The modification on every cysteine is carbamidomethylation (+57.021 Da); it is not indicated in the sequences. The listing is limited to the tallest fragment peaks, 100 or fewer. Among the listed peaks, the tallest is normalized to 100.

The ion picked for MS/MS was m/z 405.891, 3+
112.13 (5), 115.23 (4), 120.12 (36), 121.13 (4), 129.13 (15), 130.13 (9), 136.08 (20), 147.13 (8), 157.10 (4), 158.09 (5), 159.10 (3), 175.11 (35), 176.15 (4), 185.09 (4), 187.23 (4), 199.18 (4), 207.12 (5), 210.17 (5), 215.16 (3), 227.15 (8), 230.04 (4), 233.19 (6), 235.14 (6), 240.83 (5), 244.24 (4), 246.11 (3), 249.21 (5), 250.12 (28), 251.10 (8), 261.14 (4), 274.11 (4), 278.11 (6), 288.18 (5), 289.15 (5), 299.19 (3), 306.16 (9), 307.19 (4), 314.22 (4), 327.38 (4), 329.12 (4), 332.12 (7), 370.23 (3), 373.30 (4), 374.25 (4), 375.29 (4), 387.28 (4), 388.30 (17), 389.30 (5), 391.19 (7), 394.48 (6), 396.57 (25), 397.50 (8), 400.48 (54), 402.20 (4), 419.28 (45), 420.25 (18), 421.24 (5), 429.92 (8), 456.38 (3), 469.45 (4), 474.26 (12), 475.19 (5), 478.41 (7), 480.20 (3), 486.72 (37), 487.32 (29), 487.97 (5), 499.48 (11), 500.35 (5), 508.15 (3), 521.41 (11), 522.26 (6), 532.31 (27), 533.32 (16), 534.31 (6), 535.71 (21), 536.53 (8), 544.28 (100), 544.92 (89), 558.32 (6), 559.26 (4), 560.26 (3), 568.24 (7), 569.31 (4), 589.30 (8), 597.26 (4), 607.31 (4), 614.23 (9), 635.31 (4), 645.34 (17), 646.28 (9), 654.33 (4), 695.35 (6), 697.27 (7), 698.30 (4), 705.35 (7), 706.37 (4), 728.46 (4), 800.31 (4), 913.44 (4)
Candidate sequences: {"EEDNQLIVKK": "possible"}
Fragment matches:
* 129.13 = y1-H2O
* 147.13 = y1
* 487.32 = y4
* 544.28 = y9^2
* 728.46 = y6

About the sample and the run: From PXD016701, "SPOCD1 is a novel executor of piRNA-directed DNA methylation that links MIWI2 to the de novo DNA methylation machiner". The sample material stems from Mus musculus. Experimental condition: material: foetal testis; time: embryonic day 16.5; genotype: wild type; treatment: benzonase; extract: anti-HA immunoprecipitation. The digest was prepared with trypsin. Instrument and fragmentation method: Orbitrap Fusion Lumos, HCD. Low-resolution MS/MS; allow 0.5 m/z on fragment masses.